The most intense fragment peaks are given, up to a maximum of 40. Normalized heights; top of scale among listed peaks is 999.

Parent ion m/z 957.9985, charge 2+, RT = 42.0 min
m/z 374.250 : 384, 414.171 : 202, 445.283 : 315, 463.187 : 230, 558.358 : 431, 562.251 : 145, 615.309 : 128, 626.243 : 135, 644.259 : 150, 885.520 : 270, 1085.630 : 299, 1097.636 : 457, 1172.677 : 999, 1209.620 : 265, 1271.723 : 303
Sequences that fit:
#1 YYSETVSSLNNVLAK[+57.0215]LG - 35%
Observed mass: 1913.982 Da
Assignments:
* 445.283 = y4
* 558.358 = y5
* 885.520 = y8
* 1085.630 = y10
* 1172.677 = y11
* 1271.723 = y12
* 414.171 = b3
* 644.259 = b5
* 626.243 = b5-H2O

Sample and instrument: The sample was taken from Arabidopsis thaliana. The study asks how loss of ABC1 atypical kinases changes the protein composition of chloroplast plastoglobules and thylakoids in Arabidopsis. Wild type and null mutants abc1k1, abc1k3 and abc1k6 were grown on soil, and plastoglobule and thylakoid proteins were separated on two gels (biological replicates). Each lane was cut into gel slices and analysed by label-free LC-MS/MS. Conditions of this sample: strain: Col-0; time: 2.5 weeks growth; medium: soil, 16 hour photoperiod. Proteolytic enzyme: trypsin. Run on Q Exactive.